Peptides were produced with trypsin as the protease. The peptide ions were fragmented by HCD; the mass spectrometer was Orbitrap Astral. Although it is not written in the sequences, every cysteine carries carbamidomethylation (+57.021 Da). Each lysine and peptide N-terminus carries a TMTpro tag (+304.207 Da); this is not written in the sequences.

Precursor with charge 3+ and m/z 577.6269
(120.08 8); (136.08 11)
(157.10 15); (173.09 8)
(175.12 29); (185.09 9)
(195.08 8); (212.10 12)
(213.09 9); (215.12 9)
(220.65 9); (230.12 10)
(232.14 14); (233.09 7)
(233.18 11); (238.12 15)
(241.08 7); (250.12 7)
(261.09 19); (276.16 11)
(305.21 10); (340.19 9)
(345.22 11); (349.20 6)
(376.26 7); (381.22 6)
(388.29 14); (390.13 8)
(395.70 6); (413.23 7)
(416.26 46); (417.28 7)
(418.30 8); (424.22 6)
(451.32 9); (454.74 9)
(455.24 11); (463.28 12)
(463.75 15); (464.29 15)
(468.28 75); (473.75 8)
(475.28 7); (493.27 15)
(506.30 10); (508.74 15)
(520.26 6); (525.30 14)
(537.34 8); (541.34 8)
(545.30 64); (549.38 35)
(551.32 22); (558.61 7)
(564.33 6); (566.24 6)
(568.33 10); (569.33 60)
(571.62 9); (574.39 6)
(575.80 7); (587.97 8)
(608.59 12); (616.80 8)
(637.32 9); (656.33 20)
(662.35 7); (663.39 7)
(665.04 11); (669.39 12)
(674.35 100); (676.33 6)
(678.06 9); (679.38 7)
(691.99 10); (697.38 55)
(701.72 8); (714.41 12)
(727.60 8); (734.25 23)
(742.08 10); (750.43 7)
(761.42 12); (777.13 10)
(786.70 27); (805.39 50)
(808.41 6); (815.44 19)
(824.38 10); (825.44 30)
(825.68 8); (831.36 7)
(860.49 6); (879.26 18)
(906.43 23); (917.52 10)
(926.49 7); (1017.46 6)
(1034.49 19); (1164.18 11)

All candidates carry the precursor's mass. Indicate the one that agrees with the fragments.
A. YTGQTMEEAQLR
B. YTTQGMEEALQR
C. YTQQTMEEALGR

C

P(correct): 0.99
What each peak is:
ion	m/z
y6	674.35
b1	468.28
y5	545.30
b2	569.33
b3	697.38
y7	805.39
y4	416.26
b4	825.44
y1	175.12
y8	906.43
b2-H2O	551.32
y6-H2O	656.33
y9	1034.49
int. ME	261.09
y9-H2O++	508.74
y2	232.14
a3	669.39
y3	345.22
immonium Y	136.08
whole tag	305.21
y2-NH3	215.12
prec-H2O+++	571.62
int. MEE	390.13
a2	541.34
b5	926.49
b3-H2O	679.38
int. TM	233.09
b4-NH3	808.41
y9-NH3	1017.46